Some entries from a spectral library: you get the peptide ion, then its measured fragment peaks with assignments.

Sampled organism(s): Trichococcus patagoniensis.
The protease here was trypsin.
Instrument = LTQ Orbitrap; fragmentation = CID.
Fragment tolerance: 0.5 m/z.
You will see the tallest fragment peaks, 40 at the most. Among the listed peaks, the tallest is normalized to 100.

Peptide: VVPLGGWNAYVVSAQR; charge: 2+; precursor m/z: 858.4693
461.20 3 y4 | 465.82 1 | 510.03 1 | 559.99 3 y5 | 659.49 1 | 678.95 2 |
708.57 2 | 729.02 2 | 735.65 1 | 736.94 1 | 752.02 2 | 759.32 100 y14(2+) |
760.39 2 | 761.05 2 | 777.22 2 | 805.16 1 | 822.32 1 | 823.24 1 |
835.88 3 | 837.28 3 | 840.28 4 | 846.30 2 | 849.53 1 | 893.39 2 |
894.60 2 | 922.36 1 | 927.64 1 | 1007.65 2 | 1057.13 4 | 1074.76 2 |
1075.58 1 | 1101.56 1 | 1121.13 2 | 1131.43 1 | 1156.41 5 b11 | 1187.54 1 |
1255.26 7 | 1274.82 2 | 1307.52 4 y12 | 1324.63 1
Estimated confidence: 0.99

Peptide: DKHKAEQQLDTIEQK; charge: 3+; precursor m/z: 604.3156
258.17 8 | 369.39 9 | 377.28 9 | 474.66 16 b8-NH3(2+) or b8-H2O(2+) | 483.12 15 b8(2+) | 497.26 11 |
509.01 8 b4 | 530.83 9 b9-H2O(2+) | 531.46 11 | 539.80 23 b9(2+) | 546.23 12 | 560.75 13 |
561.50 8 | 566.08 25 y14(3+) | 568.59 9 | 569.93 13 | 585.41 8 | 586.34 38 |
587.48 14 | 588.32 17 b10-H2O(2+) | 591.51 14 | 592.45 21 | 618.19 12 y5 | 695.62 8 |
704.43 19 b12(2+) | 709.67 10 | 715.90 15 y12(2+) | 724.30 8 | 732.32 13 | 733.05 22 y6 |
759.82 22 b13-H2O(2+) | 768.94 46 b13(2+) | 775.54 14 | 784.37 100 y13(2+) | 823.54 12 | 832.81 17 b14(2+) |
846.32 23 y7 | 974.58 9 y8 | 980.41 10 | 1302.70 8 y11
Estimated confidence: 0.99

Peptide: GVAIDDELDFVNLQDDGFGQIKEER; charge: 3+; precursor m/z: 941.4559
532.23 3 y9(2+) | 589.96 4 | 647.26 6 | 647.91 4 | 655.07 3 | 682.29 3 |
768.06 6 | 794.77 4 | 812.16 4 | 813.21 11 b8 | 824.71 21 y14(2+) | 825.49 9 |
865.84 18 y22(3+) or y15-NH3(2+) | 874.27 17 y15(2+) | 874.92 7 | 889.38 23 y23(3+) | 890.45 4 | 898.23 4 |
926.37 4 | 928.03 5 b9 | 1005.37 53 y17(2+) | 1006.06 14 y8 | 1018.08 3 | 1062.18 44 y18(2+) |
1063.42 3 | 1089.92 5 | 1113.04 4 | 1126.64 16 y19(2+) | 1127.77 4 | 1174.07 6 b11 |
1184.05 38 y20(2+) | 1233.07 8 | 1241.37 100 y21(2+) | 1241.99 76 | 1243.21 5 | 1298.05 42 y22(2+) |
1333.50 29 y23(2+) | 1334.28 11 | 1400.97 5 | 1603.47 4
Estimated confidence: 0.99

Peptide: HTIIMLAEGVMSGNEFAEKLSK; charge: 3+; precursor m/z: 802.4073
334.21 14 | 533.27 13 b10(2+) or y9(2+) | 561.74 19 y10(2+) | 605.28 31 y11(2+) | 652.76 14 | 669.21 31 |
707.33 30 | 748.87 31 y14(2+) | 749.76 21 | 780.17 21 b7 | 782.68 26 | 784.60 20 |
790.52 73 | 822.39 19 y7 | 848.83 20 y16(2+) | 892.43 24 b17-H2O(2+) | 920.24 15 | 948.43 34 |
949.51 30 | 970.87 46 y18(2+) | 971.71 32 | 1027.60 53 y19(2+) | 1038.57 16 | 1047.35 30 b10-H2O or y9-H2O |
1065.51 24 y9 or b10 | 1066.87 14 | 1077.59 13 b20-H2O(2+) | 1078.26 15 | 1084.31 100 y20(2+) | 1085.15 16 |
1085.94 17 | 1121.35 26 b21-NH3(2+) or b21-H2O(2+) | 1122.37 35 y10 | 1134.71 47 y21(2+) | 1135.51 21 | 1139.48 33 |
1140.42 15 | 1209.32 34 y11 | 1340.48 19 y12 or b13 | 1341.48 33
Estimated confidence: 0.90